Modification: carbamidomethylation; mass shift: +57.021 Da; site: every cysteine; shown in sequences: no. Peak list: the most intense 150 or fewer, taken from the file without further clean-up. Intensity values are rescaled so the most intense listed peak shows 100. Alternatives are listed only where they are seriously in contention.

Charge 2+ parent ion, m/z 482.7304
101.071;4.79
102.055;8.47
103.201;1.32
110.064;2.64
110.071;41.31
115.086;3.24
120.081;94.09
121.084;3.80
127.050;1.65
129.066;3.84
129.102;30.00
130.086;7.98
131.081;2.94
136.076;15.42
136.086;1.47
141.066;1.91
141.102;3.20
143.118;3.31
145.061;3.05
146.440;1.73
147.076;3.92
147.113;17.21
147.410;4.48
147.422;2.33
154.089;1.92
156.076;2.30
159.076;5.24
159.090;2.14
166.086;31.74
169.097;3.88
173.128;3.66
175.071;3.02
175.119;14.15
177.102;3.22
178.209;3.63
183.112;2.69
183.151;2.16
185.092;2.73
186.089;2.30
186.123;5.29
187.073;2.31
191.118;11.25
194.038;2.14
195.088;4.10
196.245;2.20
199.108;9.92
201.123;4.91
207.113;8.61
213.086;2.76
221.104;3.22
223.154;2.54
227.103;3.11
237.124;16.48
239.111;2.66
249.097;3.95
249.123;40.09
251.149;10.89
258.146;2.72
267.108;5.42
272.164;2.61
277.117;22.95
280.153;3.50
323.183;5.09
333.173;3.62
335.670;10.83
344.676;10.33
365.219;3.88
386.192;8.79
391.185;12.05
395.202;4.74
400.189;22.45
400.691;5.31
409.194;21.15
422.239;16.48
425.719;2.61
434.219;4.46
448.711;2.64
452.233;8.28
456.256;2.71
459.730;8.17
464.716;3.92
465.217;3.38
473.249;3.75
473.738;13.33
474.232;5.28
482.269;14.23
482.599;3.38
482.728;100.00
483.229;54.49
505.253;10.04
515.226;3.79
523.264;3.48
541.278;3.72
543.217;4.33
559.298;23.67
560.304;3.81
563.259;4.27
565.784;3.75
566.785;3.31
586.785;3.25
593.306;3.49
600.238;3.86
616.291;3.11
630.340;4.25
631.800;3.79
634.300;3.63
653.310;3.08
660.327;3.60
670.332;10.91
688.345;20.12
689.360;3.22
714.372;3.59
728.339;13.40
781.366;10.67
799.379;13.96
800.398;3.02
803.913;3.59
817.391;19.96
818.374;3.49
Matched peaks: E immonium at 102.055, H immonium at 110.071, F immonium at 120.081, F immonium isotope at 121.084, y1 at 166.086, GK internal at 186.123, HG internal at 195.088, y2 at 237.124, EH-CO internal at 239.111, EH-H2O internal at 249.097, a2 at 249.123, EH internal at 267.108, b2 at 277.117, y5++ at 280.153, HGK internal at 323.183, y6-H2O++ at 335.670, y6++ at 344.676, y3 at 365.219, b7-H2O++ at 391.185, b7++ at 400.189, b7++ isotope at 400.691, y7++ at 409.194, y4 at 422.239, precursor++ at 482.728, precursor++ isotope at 483.229, a4 at 515.226, b4 at 543.217, y5 at 559.298, y5 isotope at 560.304, b5 at 600.238, y6-H2O at 670.332, y6 at 688.345, y6 isotope at 689.360, b6 at 728.339, b7-H2O at 781.366, b7 at 799.379, y7 at 817.391
Top candidate: FEEHGKAF (prob. 0.99)
Modifications: none | Monoisotopic mass: 963.4450 Da | Cleavage: one end was not made by the enzyme

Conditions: Fragment spectra were generated by HCD and measured on Orbitrap Fusion ETD. These are synthetic peptides, not a digest.